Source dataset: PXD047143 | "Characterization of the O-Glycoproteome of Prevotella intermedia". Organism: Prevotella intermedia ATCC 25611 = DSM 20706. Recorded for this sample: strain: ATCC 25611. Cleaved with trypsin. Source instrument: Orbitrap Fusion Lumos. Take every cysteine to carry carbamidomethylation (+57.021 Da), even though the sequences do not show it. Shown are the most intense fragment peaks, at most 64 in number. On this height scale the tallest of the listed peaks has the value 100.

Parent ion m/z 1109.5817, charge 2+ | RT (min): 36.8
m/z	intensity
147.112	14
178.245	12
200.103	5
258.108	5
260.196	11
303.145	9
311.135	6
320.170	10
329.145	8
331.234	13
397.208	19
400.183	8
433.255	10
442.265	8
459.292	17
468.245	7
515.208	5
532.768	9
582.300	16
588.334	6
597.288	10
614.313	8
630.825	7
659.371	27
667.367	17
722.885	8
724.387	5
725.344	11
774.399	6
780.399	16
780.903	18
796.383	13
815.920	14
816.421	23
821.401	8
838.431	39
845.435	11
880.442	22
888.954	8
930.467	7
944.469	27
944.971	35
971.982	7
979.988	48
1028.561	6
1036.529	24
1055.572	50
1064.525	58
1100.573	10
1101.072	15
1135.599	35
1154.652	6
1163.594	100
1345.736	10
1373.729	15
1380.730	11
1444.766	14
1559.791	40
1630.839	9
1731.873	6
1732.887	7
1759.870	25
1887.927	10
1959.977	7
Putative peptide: YRLPHGNPEVPIADAEQAIK (99%)
Calculated mass: 2217.1542 Da
Error: -2.4 ppm
Intensity explained: 91%
Cleavages seen: 16 of 19
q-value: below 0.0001
Neutral mass: 2217.149 Da
Ions assigned: [(147.11, "y1+"), (260.20, "y2+"), (331.23, "y3+"), (459.29, "y4+"), (588.33, "y5+"), (659.37, "y6+"), (774.40, "y7+"), (845.44, "y8+"), (1055.57, "y10+"), (1380.73, "y13+"), (320.17, "b2+"), (433.26, "b3+"), (667.37, "b5+"), (724.39, "b6+"), (838.43, "b7+"), (1064.53, "b9+"), (1163.59, "b10+"), (582.30, "b10++"), (630.83, "b11++"), (1373.73, "b12+"), (1444.77, "b13+"), (722.89, "b13++"), (1559.79, "b14+"), (780.40, "b14++"), (1630.84, "b15+"), (815.92, "b15++"), (1759.87, "b16+"), (880.44, "b16++"), (1887.93, "b17+"), (944.47, "b17++"), (979.99, "b18++"), (1036.53, "b19++"), (442.27, "y4-NH3+"), (303.15, "b2-NH3+"), (821.40, "b7-NH3+"), (1135.60, "a10+"), (1345.74, "a12+"), (1731.87, "a16+"), (1100.57, "precursor-H2O++"), (1101.07, "precursor-NH3++"), (200.10, "int. QA"), (258.11, "int. EQ"), (311.14, "int. AEQ-H2O"), (329.15, "int. AEQ"), (397.21, "int. PIAD"), (400.18, "int. AEQA"), (468.25, "int. PIADA"), (597.29, "int. PIADAE"), (780.90, "b14++ 13C"), (816.42, "b15++ 13C"), (944.97, "b17++ 13C"), (1732.89, "a16+ 13C")]